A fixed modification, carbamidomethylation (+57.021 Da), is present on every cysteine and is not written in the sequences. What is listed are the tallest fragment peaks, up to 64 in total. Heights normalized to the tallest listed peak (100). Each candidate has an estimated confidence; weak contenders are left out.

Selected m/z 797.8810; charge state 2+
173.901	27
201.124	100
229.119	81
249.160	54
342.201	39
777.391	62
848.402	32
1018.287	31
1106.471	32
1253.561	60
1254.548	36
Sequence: DIIFEEDLTNEEK, probability 0.90
Theoretical neutral mass: 1593.7410 Da; Mass error: +4.0 ppm; Intensity explained: 62%; Cleavages seen: 4 of 12; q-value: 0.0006; Precursor neutral mass: 1593.747 Da
Fragment annotation: 201.124 [a2], 229.119 [b2], 342.201 [b3], 848.402 [y7], 1106.471 [y9], 1253.561 [y10]

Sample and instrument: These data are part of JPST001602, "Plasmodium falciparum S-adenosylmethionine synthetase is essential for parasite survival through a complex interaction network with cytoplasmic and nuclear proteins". Conditions of this sample: organism: Plasmodium falciparum; strain: NF54; extract: streptavidin pull-down of biotinylated proteins; method: nanoLC-MS/MS Orbitrap Exploris 480 DDA positive mode. Protein cleavage by trypsin. Method used for fragmentation: HCD.